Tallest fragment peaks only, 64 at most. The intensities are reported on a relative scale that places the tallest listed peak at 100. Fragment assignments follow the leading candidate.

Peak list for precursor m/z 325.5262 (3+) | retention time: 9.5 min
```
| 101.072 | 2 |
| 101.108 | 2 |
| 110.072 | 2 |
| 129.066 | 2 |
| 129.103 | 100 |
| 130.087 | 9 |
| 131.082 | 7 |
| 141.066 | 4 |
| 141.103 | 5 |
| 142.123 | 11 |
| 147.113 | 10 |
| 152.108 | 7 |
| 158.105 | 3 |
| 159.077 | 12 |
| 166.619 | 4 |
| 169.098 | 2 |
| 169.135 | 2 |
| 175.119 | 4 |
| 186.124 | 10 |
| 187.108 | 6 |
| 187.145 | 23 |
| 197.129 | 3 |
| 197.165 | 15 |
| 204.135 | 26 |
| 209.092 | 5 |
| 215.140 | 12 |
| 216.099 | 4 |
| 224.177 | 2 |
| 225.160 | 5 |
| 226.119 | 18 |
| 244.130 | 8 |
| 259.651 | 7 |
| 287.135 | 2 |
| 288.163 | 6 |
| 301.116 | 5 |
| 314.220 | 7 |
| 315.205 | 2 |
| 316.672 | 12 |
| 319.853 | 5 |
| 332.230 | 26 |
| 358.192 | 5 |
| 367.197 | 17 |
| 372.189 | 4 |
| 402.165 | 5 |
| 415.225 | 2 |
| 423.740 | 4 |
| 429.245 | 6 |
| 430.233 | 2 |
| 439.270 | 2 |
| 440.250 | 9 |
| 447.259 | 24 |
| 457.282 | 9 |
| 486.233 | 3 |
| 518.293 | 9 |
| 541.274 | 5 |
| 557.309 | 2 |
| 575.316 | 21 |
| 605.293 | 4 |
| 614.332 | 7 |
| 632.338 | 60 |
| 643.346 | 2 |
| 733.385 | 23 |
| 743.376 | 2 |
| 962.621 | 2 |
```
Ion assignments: 101.07 int(GA-CO); 101.11 a1+; 129.07 int(GA); 129.10 y1-H2O+; 130.09 y1-NH3+; 131.08 int(TG-CO); 141.07 int(TG-H2O); 147.11 y1+; 158.11 y3-NH3++; 159.08 int(TG); 166.62 y3++; 186.12 y2-H2O+; 187.11 y2-NH3+; 187.15 int(LT-CO); 197.13 int(LT-H2O); 204.14 y2+; 215.14 int(LT); 216.10 int(TGG); 224.18 b2-H2O+; 225.16 b2-NH3+; 244.13 int(DK); 259.65 y5++; 287.14 int(TGGA); 288.16 y6++; 301.12 int(GGAD); 314.22 y3-H2O+; 315.21 y3-NH3+; 316.67 y7++; 319.85 p-NH3+++; 332.23 y3+; 358.19 y8-H2O++; 367.20 y8++; 372.19 int(GADK); 415.23 y9-NH3++; 423.74 y9++; 429.25 y4-H2O+; 430.23 y4-NH3+; 439.27 b5-H2O+; 440.25 b5-NH3+; 447.26 y4+; 457.28 b5+; 518.29 y5+; 557.31 y6-H2O+; 575.32 y6+; 614.33 y7-H2O+; 632.34 y7+; 643.35 b7+; 733.39 y8+
Proposed peptide: KLTGGADKGK
Match confidence: 0.99
Other possibilities: none
Mods: none; Precursor mass error: +1.2 ppm; Observed mass: 973.557 Da; Residues the ladder does not order: none

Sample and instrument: The sample under study is from Homo sapiens. The sample: material: cell line; strain: PEO1. The digesting enzyme was trypsin. How were the ions fragmented? By HCD.